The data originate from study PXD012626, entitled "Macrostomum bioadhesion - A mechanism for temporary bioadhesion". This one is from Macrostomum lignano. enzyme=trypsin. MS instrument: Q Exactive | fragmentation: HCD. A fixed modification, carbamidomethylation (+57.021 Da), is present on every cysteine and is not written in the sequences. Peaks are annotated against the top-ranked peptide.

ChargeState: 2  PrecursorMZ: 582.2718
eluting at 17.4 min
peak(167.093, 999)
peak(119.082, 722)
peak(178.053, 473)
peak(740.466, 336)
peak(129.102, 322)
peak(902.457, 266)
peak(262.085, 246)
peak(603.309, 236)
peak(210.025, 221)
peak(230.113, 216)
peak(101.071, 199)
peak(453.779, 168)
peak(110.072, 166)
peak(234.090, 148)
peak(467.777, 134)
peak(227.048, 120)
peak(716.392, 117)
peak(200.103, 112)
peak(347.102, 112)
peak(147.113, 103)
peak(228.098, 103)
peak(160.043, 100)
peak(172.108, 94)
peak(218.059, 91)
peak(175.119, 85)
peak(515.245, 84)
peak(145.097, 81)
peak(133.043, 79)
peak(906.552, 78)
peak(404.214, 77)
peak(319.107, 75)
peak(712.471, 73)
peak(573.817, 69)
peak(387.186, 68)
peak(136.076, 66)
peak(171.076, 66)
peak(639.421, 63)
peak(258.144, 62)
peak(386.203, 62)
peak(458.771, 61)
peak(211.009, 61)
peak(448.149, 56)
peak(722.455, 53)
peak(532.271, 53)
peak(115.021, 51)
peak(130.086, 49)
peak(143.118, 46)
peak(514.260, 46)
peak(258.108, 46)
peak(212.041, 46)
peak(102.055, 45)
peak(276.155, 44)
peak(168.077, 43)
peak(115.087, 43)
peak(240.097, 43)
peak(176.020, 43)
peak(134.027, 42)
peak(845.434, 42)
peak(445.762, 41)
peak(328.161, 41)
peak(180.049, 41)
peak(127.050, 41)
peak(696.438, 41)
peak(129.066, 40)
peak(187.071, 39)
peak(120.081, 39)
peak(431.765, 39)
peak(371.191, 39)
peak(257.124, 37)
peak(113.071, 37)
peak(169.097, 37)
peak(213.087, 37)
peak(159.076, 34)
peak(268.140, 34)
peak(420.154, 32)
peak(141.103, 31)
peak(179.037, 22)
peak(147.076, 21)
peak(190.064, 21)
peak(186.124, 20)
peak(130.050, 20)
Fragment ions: {"101.071": "Imm-Q", "102.055": "Imm-E", "129.102": "y1-H2O+", "130.086": "y1-NH3+", "133.043": "Imm-C(cam)", "147.113": "y1+", "234.090": "a2+", "258.144": "y2-H2O+", "262.085": "b2+", "276.155": "y2+", "319.107": "b3+", "328.161": "internal AQQ", "347.102": "internal CGE", "371.191": "internal GEIA", "386.203": "y3-H2O+", "387.186": "y3-NH3+", "404.214": "y3+", "420.154": "a4+", "448.149": "b4+", "514.260": "y4-H2O+", "515.245": "y4-NH3+", "532.271": "y4+", "603.309": "y5+", "716.392": "y6+", "845.434": "y7+", "902.457": "y8+"}
Shortlist: {"TCGEIAQQEK": "near certain"}
Modified residues: only the fixed ones
Theoretical neutral mass: 1162.5288 Da
Error: +0.2 ppm
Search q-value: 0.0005
Measured neutral mass: 1162.529 Da